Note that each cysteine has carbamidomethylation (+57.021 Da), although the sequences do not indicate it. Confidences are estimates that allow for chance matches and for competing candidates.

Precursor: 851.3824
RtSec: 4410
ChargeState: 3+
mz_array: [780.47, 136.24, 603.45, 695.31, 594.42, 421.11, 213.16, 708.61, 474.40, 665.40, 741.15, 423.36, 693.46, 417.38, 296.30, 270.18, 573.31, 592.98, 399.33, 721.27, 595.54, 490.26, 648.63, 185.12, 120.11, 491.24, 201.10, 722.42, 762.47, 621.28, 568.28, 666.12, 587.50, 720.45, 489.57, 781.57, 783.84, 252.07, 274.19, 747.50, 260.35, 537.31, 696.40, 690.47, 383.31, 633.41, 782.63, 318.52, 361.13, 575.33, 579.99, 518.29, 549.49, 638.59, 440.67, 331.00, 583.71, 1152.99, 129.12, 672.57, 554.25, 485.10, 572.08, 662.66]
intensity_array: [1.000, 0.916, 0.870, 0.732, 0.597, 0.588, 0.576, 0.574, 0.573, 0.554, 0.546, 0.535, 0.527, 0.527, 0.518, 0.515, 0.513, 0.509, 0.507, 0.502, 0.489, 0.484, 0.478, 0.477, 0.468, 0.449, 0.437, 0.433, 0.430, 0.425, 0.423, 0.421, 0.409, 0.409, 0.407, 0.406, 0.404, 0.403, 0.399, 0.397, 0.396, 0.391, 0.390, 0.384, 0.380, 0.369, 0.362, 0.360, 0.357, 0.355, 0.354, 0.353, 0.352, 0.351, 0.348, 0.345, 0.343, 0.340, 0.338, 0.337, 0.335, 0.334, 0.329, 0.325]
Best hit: LSICFPDYDGPNTYEDAGNYIK
Chance of being right: 0.99
Elemental formula: C114H162N26O39S
Theoretical neutral mass: 2551.1213 Da
Error: +1.6 ppm
Intensity explained: 26%
Backbone bonds with an ion: 11 of 21
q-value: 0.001
Neutral mass: 2551.125 Da
Cleavage: one end was not made by the enzyme
Residues the ladder does not order: L1-C4, F5-D9, G10-P11, Y14-E15, I21-K22
Peak annotations: y2 260.35; y3 423.36; y4 537.31; y5 594.42; y6 665.40; y7 780.47; y13++ 721.27; b4 474.40; b11++ 633.41; b12++ 690.47; b13++ 741.15; Imm-F 120.11; Imm-Y 136.24; y7 isotope 781.57

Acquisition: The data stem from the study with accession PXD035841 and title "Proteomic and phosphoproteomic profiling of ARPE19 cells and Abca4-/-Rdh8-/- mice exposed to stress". The study's record names Homo sapiens and Mus musculus. Sample conditions: genotype: Abca4-/-Rdh8-/- double knockout; material: retina. Peptides were produced with trypsin as the protease. These are HCD spectra acquired on Orbitrap Fusion Lumos. Fragment tolerance: 0.5 m/z.